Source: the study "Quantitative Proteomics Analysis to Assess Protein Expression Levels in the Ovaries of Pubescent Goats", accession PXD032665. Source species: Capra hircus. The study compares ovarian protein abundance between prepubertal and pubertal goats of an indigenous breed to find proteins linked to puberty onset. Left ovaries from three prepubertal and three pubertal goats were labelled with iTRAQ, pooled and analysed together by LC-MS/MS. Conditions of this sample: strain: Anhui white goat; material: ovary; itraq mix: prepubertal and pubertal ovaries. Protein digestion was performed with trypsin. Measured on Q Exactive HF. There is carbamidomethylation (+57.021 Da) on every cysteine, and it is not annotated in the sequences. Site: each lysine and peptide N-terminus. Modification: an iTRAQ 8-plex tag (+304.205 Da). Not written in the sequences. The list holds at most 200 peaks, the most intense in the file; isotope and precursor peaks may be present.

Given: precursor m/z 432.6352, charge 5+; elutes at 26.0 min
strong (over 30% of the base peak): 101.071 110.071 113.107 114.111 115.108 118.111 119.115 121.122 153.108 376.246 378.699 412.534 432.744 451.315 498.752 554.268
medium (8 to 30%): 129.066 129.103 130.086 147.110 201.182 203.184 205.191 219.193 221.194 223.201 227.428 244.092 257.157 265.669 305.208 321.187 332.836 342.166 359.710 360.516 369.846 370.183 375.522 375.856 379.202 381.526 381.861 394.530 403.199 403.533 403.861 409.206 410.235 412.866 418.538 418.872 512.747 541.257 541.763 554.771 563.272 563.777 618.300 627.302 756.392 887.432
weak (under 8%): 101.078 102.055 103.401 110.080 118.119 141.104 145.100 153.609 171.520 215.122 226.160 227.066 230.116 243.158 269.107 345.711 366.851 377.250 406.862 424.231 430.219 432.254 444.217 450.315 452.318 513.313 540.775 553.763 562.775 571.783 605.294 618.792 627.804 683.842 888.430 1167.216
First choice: AHQDMHTQLQDVK - very strong
Mods: only the fixed ones | Chemical formula: C78[13C]14H151N27[15N]2O28S | Calculated monoisotopic mass: 2158.1414 Da | Error: -0.8 ppm | Matched intensity: 57% | Bond coverage: 10 of 12 | Observed mass: 2158.140 Da
Ion assignments:
Q immonium: 101.071
H immonium: 110.071
tag reporter: 113.107
tag reporter: 114.111
tag reporter: 115.108
tag reporter: 118.111
tag reporter: 118.119
tag reporter: 119.115
tag reporter: 121.122
y1++: 226.160
internal QD: 244.092
b2++: 257.157
internal MH: 269.107
b3++: 321.187
b6+++: 342.166
b7+++: 375.856
b1: 376.246
b1 isotope: 377.250
b4++: 378.699
b4++ isotope: 379.202
b8+++: 418.538
b8+++ isotope: 418.872
b5++: 444.217
y1: 451.315
y1 isotope: 452.318
b6++: 512.747
b2: 513.313
b7-H2O++: 554.268
b7-H2O++ isotope: 554.771
b7++: 563.272
b7++ isotope: 563.777
b8-H2O++: 618.300
b8-NH3++: 618.792
b8++: 627.302
b8++ isotope: 627.804
b9++: 683.842
b4: 756.392
b5: 887.432
b5 isotope: 888.430